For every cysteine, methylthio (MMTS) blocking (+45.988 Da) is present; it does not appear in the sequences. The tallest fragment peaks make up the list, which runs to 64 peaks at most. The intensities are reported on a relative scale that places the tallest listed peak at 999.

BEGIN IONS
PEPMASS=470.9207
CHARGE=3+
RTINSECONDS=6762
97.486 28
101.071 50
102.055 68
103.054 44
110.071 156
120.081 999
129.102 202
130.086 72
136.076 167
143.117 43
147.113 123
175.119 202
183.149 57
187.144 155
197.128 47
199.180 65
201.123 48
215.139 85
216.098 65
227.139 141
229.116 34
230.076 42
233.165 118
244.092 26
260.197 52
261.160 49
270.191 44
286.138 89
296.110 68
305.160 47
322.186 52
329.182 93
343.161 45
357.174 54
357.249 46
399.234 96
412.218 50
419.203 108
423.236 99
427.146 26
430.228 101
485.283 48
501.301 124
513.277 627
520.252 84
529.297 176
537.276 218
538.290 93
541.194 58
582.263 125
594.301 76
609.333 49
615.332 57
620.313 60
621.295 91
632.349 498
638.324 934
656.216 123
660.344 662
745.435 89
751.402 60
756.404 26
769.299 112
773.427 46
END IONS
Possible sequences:
  RLENFITNTFR	99%
Modifications: none | Elemental formula: C63H99N19O18 | Error: -0.9 ppm | Bonds covered: 9 of 10 | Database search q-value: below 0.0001 | Source protein: DnaJ homolog 1, mitochondrial (MDJ1, P35191) | Position in protein: 493-503 | Species: Saccharomyces cerevisiae | Neutral mass: 1409.740 Da | Residues whose order the peaks leave open: R1-L2
Explained peaks: y1 (175.119), y2 (322.186), y3 (423.236), y4 (537.276), y5 (638.324), y6 (751.402), b2 (270.191), b3 (399.234), b4 (513.277), b5 (660.344), b6 (773.427), y2-NH3 (305.160), y4-NH3 (520.252), y5-H2O (620.313), y5-NH3 (621.295), b6-NH3 (756.404), a4 (485.283), a5 (632.349), a6 (745.435), internal-IT-CO (187.144), internal-IT-H2O (197.128), internal-IT (215.139), internal-TN (216.098), internal-FI-CO (233.165), internal-EN (244.092), internal-FI (261.160), internal-ITN (329.182), internal-LEN (357.174), internal-ITNT (430.228), immonium E (102.055), immonium F (120.081)

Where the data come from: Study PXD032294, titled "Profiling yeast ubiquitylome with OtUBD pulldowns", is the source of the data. The sample originates from Saccharomyces cerevisiae. The sample: material: whole cell lysate, affinity pulldown eluate; medium: YPD; time: mid-exponential phase. The digestion used trypsin. Data acquired on Q Exactive.